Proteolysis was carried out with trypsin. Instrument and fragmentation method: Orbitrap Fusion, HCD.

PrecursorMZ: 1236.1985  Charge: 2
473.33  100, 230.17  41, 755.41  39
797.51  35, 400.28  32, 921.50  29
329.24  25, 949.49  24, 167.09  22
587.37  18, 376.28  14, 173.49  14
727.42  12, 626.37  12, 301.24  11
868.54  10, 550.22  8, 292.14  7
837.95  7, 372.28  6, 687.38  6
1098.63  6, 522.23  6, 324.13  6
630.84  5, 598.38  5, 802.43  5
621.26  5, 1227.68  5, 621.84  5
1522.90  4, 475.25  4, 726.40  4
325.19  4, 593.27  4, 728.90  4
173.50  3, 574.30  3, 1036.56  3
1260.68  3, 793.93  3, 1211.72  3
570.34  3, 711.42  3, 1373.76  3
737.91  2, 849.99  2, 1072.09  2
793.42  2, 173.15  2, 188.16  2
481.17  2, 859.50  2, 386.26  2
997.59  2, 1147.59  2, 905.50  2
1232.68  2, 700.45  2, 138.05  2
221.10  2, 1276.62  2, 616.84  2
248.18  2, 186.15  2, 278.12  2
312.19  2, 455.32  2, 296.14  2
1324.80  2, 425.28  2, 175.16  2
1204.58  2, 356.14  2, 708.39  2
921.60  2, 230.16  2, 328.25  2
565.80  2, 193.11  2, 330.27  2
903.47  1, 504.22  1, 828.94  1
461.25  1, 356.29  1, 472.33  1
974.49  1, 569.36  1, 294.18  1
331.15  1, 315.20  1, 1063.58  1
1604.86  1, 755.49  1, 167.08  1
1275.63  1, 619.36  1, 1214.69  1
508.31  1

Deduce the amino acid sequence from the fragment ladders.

For the precursor at m/z 1236.1985 in charge state 2+, the neutral mass is 2470.382 Da.

y series read C-terminus first; origin at water plus a proton (19.018):
y1 376.28: +357.26 = K(+229.16)
y2 473.33: +97.05 = P
y3 587.37: +114.04 = N
y4 700.45: +113.08 = L/I
y5 797.51: +97.06 = P
y6 868.54: +71.03 = A
y7 997.59: +129.05 = E
y8 1098.63: +101.04 = T
y9 1211.72: +113.09 = L/I
y10 1324.80: +113.08 = L/I
y12 1522.90: +198.10 = a gap that could be P + T
From the last y ion to the whole peptide (MH+): 948.49 = unidentified residues

Reading from the N-terminal end, the b series starts at a proton (1.007):
b1 329.24: +328.23 = V with the terminal +229.16
b2 400.28: +71.04 = A
b4 626.37: +226.09 = a gap that could be E + P
b5 755.41: +129.04 = E
b6 949.49: +194.08 = H(+57.02)
b8 1147.59: +198.10 = a gap that could be P + T
b9 1260.68: +113.09 = L/I
b10 1373.76: +113.08 = L/I

Result: (tmt)-VA[226.09]EH(cam)[198.10]LLTEAPLNPK(tmt), incomplete where a mass is shown. Read L as L or I.

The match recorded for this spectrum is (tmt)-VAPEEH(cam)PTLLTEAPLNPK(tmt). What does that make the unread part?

226.09 = PE (calculated 226.095)
198.10 = PT (calculated 198.100)
The whole peptide comes to 2470.384 Da, against 2470.382 measured.

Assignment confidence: highly likely, 90%
Ion assignments: y1 = 376.28 | y2 = 473.33 | y3 = 587.37 | y4 = 700.45 | y5 = 797.51 | y6 = 868.54 | y7 = 997.59 | y8 = 1098.63 | y9 = 1211.72 | y10 = 1324.80 | y12 = 1522.90 | y16(2+) = 1036.56 | y17(2+) = 1072.09 | b1 = 329.24 | b2 = 400.28 | b4 = 626.37 | b5 = 755.41 | b6 = 949.49 | b8 = 1147.59 | b9 = 1260.68 | b9(2+) = 630.84 | b10 = 1373.76 | b10(2+) = 687.38 | b11(2+) = 737.91 | b12(2+) = 802.43 | b13(2+) = 837.95 | y2-H2O = 455.32 | y3-H2O = 569.36 | y3-NH3 = 570.34 | y13-H2O(2+) = 849.99 | y17-NH3(2+) = 1063.58 | b9-H2O(2+) = 621.84 | b11-H2O(2+) = 728.90 | b12-H2O(2+) = 793.42 | b13-H2O(2+) = 828.94 | a1 = 301.24 | a2 = 372.28 | a4 = 598.38 | a5 = 727.42 | a6 = 921.50 | a9 = 1232.68 | precursor-NH3(2+) = 1227.68 | int. H(cam)P = 292.14 | int. PTL-H2O = 294.18 | int. EH(cam)-CO = 296.14 | int. PTL = 312.19 | int. EH(cam) = 324.13 | int. PLN = 325.19 | int. PEE = 356.14 | int. PTLL = 425.28 | int. EH(cam)PT = 522.23 | int. PEEH(cam) = 550.22 | whole tag = 230.17 | b12-H2O(2+) M+1 = 793.93